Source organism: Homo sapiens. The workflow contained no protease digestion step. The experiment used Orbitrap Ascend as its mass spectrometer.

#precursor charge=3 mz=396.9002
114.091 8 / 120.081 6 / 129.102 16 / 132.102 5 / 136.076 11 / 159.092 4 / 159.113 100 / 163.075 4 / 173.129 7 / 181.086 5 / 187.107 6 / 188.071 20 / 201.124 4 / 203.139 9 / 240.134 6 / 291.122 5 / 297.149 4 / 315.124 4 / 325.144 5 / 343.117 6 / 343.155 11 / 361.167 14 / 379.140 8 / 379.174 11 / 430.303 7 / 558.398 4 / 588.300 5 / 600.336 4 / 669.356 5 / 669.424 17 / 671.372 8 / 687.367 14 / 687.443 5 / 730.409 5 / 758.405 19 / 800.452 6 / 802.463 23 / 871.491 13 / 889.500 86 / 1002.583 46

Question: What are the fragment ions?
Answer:
| m/z | ion |
|---|---|
| 114.091 | y1-H2O+ |
| 132.102 | y1+ |
| 159.113 | a2+ |
| 173.129 | int(IS-CO) |
| 187.107 | b2+ |
| 201.124 | int(IS) |
| 203.139 | y2+ |
| 430.303 | y4+ |
| 558.398 | y5+ |
| 669.424 | y6-H2O+ |
| 687.443 | y6+ |
| 802.463 | y7+ |
| 871.491 | y8-H2O+ |
| 889.500 | y8+ |
| 1002.583 | y9+ |

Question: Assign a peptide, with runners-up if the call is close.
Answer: SVISDEKKVAL
How sure: 99%

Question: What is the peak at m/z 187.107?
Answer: The peak at m/z 187.107 is b2+: the first 2 residues (SV), charge 1+.

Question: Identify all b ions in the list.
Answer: b2.

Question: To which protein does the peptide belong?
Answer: Synemin (SYNM, O15061), residues 1540 to 1550.